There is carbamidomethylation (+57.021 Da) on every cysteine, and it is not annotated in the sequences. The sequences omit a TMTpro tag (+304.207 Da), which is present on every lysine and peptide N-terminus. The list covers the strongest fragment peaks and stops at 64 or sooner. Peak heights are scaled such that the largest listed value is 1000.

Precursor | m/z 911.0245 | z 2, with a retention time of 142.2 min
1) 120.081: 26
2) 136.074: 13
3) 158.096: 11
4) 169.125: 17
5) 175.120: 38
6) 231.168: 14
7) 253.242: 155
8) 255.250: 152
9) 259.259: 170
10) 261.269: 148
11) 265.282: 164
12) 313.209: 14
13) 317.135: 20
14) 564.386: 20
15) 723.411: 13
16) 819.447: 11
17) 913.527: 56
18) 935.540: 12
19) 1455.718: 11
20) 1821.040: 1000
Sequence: EAFAIVSVPVSEIR
Certainty: 60%
Marked peaks:
1) 120.081: 26 "imm. F"
2) 136.074: 13 "?"
3) 158.096: 11 "?"
4) 169.125: 17 "?"
5) 175.120: 38 "y1"
6) 231.168: 14 "?"
7) 253.242: 155 "?"
8) 255.250: 152 "?"
9) 259.259: 170 "?"
10) 261.269: 148 "?"
11) 265.282: 164 "?"
12) 313.209: 14 "?"
13) 317.135: 20 "?"
14) 564.386: 20 "?"
15) 723.411: 13 "b4"
16) 819.447: 11 "?"
17) 913.527: 56 "?"
18) 935.540: 12 "b6"
19) 1455.718: 11 "?"
20) 1821.040: 1000 "p"

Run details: The specimen is from Cricetulus griseus. Sample conditions: run type: fraction series; strain: CHO-K1 GS; material: cells; extract: tryptic peptides, high pH reversed-phase fraction; fraction: fraction 3. Proteins were proteolysed with trypsin. The spectra were recorded on timsTOF Pro.